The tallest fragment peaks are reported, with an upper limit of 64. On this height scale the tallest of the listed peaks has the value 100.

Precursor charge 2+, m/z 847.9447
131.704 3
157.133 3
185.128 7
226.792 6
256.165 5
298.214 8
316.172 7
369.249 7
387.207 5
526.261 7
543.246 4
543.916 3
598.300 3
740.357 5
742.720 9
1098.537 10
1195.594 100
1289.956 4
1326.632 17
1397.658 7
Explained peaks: y4 at 526.261, y6 at 740.357, y10 at 1098.537, y11 at 1195.594, y11 2+ at 598.300, y12 at 1326.632, b2 at 185.128, b3 at 298.214, b4 at 369.249, a2 at 157.133, internal ALA at 256.165, internal ALAM at 387.207
Proposed peptide: LALAMPSSALVDTYSR
Confidence: very likely
Modified residues: none
Elemental formula: C74H123N19O24S
Monoisotopic mass: 1693.8709 Da
Backbone bonds with an ion: 7 of 15
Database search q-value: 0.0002

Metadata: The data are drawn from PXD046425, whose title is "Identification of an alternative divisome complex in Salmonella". The analysed material came from Salmonella enterica subsp. enterica serovar Typhimurium str. SL1344. Recorded for this sample: strain: SL1344; material: membrane protein pull-down; genotype: deletion of PBP3SAL; medium: LB pH 4.6; time: mid-exponential phase; extract: NP-40 solubilised membrane proteins. Peptides were generated by digestion with trypsin. Data acquired on Orbitrap Exploris 240.